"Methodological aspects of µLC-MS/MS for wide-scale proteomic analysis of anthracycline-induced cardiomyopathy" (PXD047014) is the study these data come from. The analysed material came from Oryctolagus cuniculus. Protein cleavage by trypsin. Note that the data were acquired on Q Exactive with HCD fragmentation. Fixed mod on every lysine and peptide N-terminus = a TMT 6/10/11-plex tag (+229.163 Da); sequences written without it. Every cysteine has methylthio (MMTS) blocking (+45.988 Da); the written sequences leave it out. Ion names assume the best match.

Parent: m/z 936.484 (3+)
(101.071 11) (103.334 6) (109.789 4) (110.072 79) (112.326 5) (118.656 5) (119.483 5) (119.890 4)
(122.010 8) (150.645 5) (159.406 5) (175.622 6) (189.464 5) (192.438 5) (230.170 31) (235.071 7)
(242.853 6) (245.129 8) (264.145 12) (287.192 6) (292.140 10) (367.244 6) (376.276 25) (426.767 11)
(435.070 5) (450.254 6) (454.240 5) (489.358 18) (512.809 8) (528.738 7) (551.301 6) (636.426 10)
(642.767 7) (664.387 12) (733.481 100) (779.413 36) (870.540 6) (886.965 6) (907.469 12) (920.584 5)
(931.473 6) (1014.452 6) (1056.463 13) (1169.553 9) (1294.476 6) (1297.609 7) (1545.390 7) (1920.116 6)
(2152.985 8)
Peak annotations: y4 733.48, H immonium 110.07, b5 779.41, whole tag 230.17, y1 376.28, y2 489.36, b7 1056.46, b6 907.47, b4 664.39, Q immonium 101.07, internal PGH 292.14, y3 636.43, b8 1169.55, internal PF 245.13, y7^2+ 512.81, b9 1297.61, y4^2+ 367.24, b2 450.25, b1 287.19, y5 870.54, b3 551.30
Proposed peptide: GYTLDQCIQTGVDNPGHPFIK
Posterior probability: 99%
Mods: only the fixed ones
Chemical formula: C119[13C]8H197N29[15N]2O36S2
Matched intensity: 71%
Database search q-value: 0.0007
Source protein: Creatine kinase S-type, mitochondrial (CKMT2, O77814)
Specificity: one end was not made by the enzyme